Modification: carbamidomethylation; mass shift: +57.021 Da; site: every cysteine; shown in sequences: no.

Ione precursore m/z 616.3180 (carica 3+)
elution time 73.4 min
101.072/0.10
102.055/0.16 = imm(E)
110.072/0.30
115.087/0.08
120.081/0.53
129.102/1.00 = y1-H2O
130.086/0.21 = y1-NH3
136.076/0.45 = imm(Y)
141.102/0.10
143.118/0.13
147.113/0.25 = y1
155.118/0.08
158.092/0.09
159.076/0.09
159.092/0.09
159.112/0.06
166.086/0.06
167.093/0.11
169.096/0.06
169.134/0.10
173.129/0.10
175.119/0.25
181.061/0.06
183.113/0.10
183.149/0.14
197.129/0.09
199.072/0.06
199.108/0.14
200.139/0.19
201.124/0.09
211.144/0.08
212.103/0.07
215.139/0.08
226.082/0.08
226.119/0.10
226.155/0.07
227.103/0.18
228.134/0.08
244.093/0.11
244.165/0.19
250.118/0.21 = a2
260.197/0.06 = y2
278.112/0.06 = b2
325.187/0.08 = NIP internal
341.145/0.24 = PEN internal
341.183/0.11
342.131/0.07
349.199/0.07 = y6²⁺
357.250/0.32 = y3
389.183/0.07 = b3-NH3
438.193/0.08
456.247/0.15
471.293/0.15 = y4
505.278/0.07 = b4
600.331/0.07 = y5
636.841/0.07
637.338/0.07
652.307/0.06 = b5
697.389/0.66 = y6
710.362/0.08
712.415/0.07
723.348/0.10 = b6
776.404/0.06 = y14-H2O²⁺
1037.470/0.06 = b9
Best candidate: NYKVM[Oxidation]AAENIPENPLK
Confidence: 0.99
Elemental formula: C81H131N21O26S
Share of listed intensity explained: 47%
Cleavages seen: 11 of 15
From protein: Signal transducer and activator of transcription 1-alpha/beta (STAT1, P42224)
Protein positions: 650-665
Organism: Homo sapiens
Precursor neutral mass: 1845.932 Da
Order not shown by the fragments: N1-Y2, K3-V4, A7-N9

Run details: Source species: Homo sapiens. Experimental condition: strain: HUVEC (primary human umbilical vein endothelial cells); material: endothelial cells; extract: cytoplasmic protein fraction; treatment: untreated control; method: Q Exactive, data-dependent acquisition, label-free. Protein digestion was performed with trypsin. Fragmentation was carried out by HCD.